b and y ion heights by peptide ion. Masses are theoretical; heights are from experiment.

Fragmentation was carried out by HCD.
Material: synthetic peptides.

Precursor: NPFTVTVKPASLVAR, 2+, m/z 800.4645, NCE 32
<pre>
m/z 175.119 I 20 y1
m/z 212.103 I 11 b2
m/z 359.171 I 37 b3
m/z 460.219 I 21 b4
m/z 570.859 I 13 y11 2+
m/z 694.917 I 10 y13 2+
m/z 713.430 I 91 y7
m/z 743.443 I 21 y14 2+
m/z 841.525 I 72 y8
m/z 940.594 I 36 y9
m/z 1041.641 I 100 y10
m/z 1140.710 I 41 y11
m/z 1241.758 I 45 y12
m/z 1388.826 I 13 y13
</pre>

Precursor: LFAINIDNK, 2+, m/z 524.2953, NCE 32
<pre>
m/z 147.113 I 22 y1
m/z 261.156 I 76 y2
m/z 261.160 I 76 b2
m/z 332.197 I 29 b3
m/z 376.183 I 21 y3
m/z 467.753 I 5 y8 2+
m/z 489.267 I 10 y4
m/z 559.324 I 3 b5
m/z 603.310 I 35 y5
m/z 716.394 I 26 y6
m/z 787.431 I 100 y7
m/z 787.435 I 100 b7
m/z 934.499 I 21 y8
</pre>

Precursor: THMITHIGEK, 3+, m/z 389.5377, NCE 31
<pre>
m/z 147.113 I 37 y1
m/z 167.092 I 29 y3 2+
m/z 223.634 I 1 y4 2+
m/z 239.114 I 100 b2
m/z 276.155 I 8 y2
m/z 292.164 I 15 y5 2+
m/z 333.177 I 63 y3
m/z 342.687 I 12 y6 2+
m/z 361.176 I 23 b6 2+
m/z 370.154 I 38 b3
m/z 399.229 I 7 y7 2+
m/z 417.718 I 2 b7 2+
m/z 446.261 I 60 y4
m/z 464.750 I 13 y8 2+
m/z 483.238 I 31 b4
m/z 533.279 I 4 y9 2+
m/z 583.320 I 20 y5
m/z 584.286 I 14 b5
m/z 684.367 I 48 y6
m/z 721.345 I 8 b6
m/z 797.452 I 16 y7
m/z 928.492 I 4 y8
</pre>

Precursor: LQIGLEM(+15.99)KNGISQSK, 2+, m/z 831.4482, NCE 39
<pre>
m/z 147.113 I 59 y1
m/z 234.145 I 27 y2
m/z 242.150 I 100 b2
m/z 449.235 I 40 y4
m/z 619.341 I 16 y6
m/z 733.384 I 18 y7
m/z 861.479 I 13 y8
</pre>

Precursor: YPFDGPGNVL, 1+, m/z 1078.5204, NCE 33
<pre>
m/z 231.170 I 4 y2
m/z 261.123 I 48 b2
m/z 345.213 I 5 y3
m/z 408.192 I 98 b3
m/z 499.287 I 84 y5
m/z 523.219 I 100 b4
m/z 556.309 I 52 y6
m/z 580.240 I 36 b5
m/z 671.336 I 7 y7
m/z 677.293 I 5 b6
m/z 734.314 I 17 b7
m/z 848.357 I 61 b8
m/z 915.457 I 39 y9
m/z 947.426 I 45 b9
</pre>

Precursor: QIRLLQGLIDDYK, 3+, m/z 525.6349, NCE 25
<pre>
m/z 147.113 I 8 y1
m/z 242.150 I 3 b2
m/z 256.171 I 1 b4 2+
m/z 310.176 I 66 y2
m/z 312.713 I 6 b5 2+
m/z 327.161 I 12 y5 2+
m/z 376.742 I 18 b6 2+
m/z 383.703 I 7 y6 2+
m/z 398.251 I 1 b3
m/z 405.253 I 20 b7 2+
m/z 412.213 I 3 y7 2+
m/z 425.203 I 12 y3
m/z 461.795 I 10 b8 2+
m/z 476.243 I 6 y8 2+
m/z 511.335 I 12 b4
m/z 518.337 I 1 b9 2+
m/z 540.230 I 48 y4
m/z 624.419 I 16 b5
m/z 633.364 I 1 b11 2+
m/z 653.314 I 100 y5
m/z 667.377 I 28 y11 2+
m/z 723.919 I 8 y12 2+
m/z 752.478 I 12 b6
m/z 766.398 I 14 y6
m/z 809.499 I 28 b7
m/z 823.420 I 91 y7
m/z 922.583 I 13 b8
m/z 951.478 I 11 y8
m/z 1064.562 I 1 y9
</pre>

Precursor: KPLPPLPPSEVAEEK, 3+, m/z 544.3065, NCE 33
<pre>
m/z 147.113 I 9 y1
m/z 203.103 I 1 y3 2+
m/z 218.650 I 8 b4 2+
m/z 226.155 I 3 b2
m/z 267.176 I 13 b5 2+
m/z 276.155 I 11 y2
m/z 323.718 I 1 b6 2+
m/z 339.239 I 18 b3
m/z 372.244 I 3 b7 2+
m/z 396.193 I 1 y7 2+
m/z 405.198 I 3 y3
m/z 436.292 I 50 b4
m/z 444.719 I 20 y8 2+
m/z 476.235 I 10 y4
m/z 493.245 I 100 y9 2+
m/z 533.345 I 15 b5
m/z 575.304 I 7 y5
m/z 598.314 I 1 y11 2+
m/z 646.429 I 98 b6
m/z 646.840 I 3 y12 2+
m/z 704.346 I 4 y6
m/z 743.481 I 1 b7
m/z 791.378 I 13 y7
m/z 888.431 I 52 y8
m/z 985.484 I 21 y9
m/z 1056.609 I 1 b10
</pre>

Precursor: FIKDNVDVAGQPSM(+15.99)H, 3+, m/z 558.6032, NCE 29
<pre>
m/z 156.077 I 9 y1
m/z 244.102 I 13 y4 2+
m/z 261.160 I 7 b2
m/z 303.112 I 7 y2
m/z 308.131 I 1 y5 2+
m/z 309.666 I 1 b5 2+
m/z 336.642 I 1 y6 2+
m/z 359.200 I 2 b6 2+
m/z 372.161 I 2 y7 2+
m/z 389.255 I 1 b3
m/z 390.144 I 8 y3
m/z 416.714 I 33 b7 2+
m/z 421.695 I 1 y8 2+
m/z 466.248 I 10 b8 2+
m/z 487.197 I 100 y4
m/z 501.766 I 3 b9 2+
m/z 504.282 I 3 b4
m/z 530.277 I 2 b10 2+
m/z 594.306 I 1 b11 2+
m/z 615.255 I 1 y5
m/z 618.325 I 7 b5
m/z 672.277 I 30 y6
m/z 686.349 I 1 b13 2+
m/z 707.325 I 2 y13 2+
m/z 717.393 I 7 b6
m/z 743.314 I 21 y7
m/z 763.867 I 1 y14 2+
m/z 832.420 I 45 b7
m/z 842.383 I 4 y8
m/z 931.488 I 11 b8
m/z 957.409 I 2 y9
m/z 1002.525 I 2 b9
m/z 1059.547 I 2 b10
m/z 1187.605 I 1 b11
</pre>

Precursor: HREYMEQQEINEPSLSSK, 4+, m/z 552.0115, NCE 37
<pre>
m/z 147.113 I 8 y1
m/z 212.109 I 3 b3 2+
m/z 234.145 I 15 y2
m/z 293.640 I 9 b4 2+
m/z 294.167 I 11 b2
m/z 309.676 I 17 y6 2+
m/z 321.177 I 37 y3
m/z 359.160 I 19 b5 2+
m/z 423.210 I 6 b3
m/z 423.682 I 33 b6 2+
m/z 434.261 I 17 y4
m/z 487.711 I 78 b7 2+
m/z 521.293 I 30 y5
m/z 551.740 I 61 b8 2+
m/z 586.273 I 21 b4
m/z 616.262 I 54 b9 2+
m/z 618.346 I 100 y6
m/z 672.804 I 5 b10 2+
m/z 717.314 I 25 b5
m/z 729.825 I 2 b11 2+
m/z 747.388 I 9 y7
m/z 846.356 I 42 b6
m/z 861.431 I 22 y8
m/z 974.415 I 30 b7
m/z 1102.474 I 7 b8
m/z 1231.516 I 7 b9
</pre>

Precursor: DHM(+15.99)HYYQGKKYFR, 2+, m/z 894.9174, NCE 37
<pre>
m/z 175.119 I 30 y1
m/z 253.093 I 100 b2
m/z 400.129 I 23 b3
m/z 485.251 I 10 y3
m/z 537.187 I 12 b4
m/z 613.346 I 18 y4
m/z 695.357 I 23 y10 2+
m/z 798.462 I 32 y6
m/z 926.521 I 34 y7
m/z 1089.584 I 66 y8
m/z 1252.647 I 51 y9
m/z 1389.706 I 17 y10
</pre>